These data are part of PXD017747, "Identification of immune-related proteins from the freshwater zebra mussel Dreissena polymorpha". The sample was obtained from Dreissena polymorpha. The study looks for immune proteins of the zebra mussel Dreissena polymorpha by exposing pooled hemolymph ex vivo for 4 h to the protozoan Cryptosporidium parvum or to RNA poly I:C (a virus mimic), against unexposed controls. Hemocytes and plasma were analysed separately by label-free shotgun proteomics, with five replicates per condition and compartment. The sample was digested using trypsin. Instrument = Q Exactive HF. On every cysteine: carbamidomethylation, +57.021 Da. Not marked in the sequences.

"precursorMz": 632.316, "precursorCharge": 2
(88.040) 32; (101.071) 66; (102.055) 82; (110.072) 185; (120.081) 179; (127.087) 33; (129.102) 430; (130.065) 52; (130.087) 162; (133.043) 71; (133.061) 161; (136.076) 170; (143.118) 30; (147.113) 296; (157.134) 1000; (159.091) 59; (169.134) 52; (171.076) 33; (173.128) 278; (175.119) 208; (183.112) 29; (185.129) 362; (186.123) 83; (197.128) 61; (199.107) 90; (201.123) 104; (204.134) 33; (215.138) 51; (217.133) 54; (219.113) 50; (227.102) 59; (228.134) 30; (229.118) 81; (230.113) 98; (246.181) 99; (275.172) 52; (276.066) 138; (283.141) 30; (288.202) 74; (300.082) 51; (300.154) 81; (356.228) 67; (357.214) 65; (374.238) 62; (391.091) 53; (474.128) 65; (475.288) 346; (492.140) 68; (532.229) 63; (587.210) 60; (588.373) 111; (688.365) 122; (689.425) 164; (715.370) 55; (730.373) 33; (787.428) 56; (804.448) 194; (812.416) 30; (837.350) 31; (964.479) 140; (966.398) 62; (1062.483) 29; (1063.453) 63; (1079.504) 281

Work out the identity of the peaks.
y1 +K (147.11); y2 +V (246.18); y3 +Q (374.24); y4 +T (475.29); y5 +I (588.37); y6 +T (689.43); y7 +D (804.45); y8 +C (964.48); y9 +D (1079.50); b2 +AL (185.13); b3 +D (300.15); y1-H2O (129.10); y1-NH3 (130.09); y3-H2O (356.23); y3-NH3 (357.21); y7-NH3 (787.43); y9-NH3 (1062.48); a2 (157.13); TI-H2O internal (197.13); LD-CO internal (201.12); TI internal (215.14); QV internal (228.13); LD internal (229.12); TQ internal (230.11); DC internal (276.07); DCD internal (391.09); DCDT internal (492.14); Imm-D (88.04); Imm-Q (101.07); Imm-C(cam) (133.04)

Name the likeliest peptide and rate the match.
ALDCDTITQVK
Confidence: very strong, 99%

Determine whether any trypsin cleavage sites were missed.
Zero.

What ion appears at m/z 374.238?
Peak m/z 374.238 -> y3: the last 3 residues (QVK), charge 1+.

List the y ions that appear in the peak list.
y1, y2, y3, y4, y5, y6, y7, y8 and y9.

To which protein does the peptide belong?
Sema domain-containing protein (DPMN_000298, A0A9D4MFJ9), residues 1492 to 1502 (shared; other genes: 1).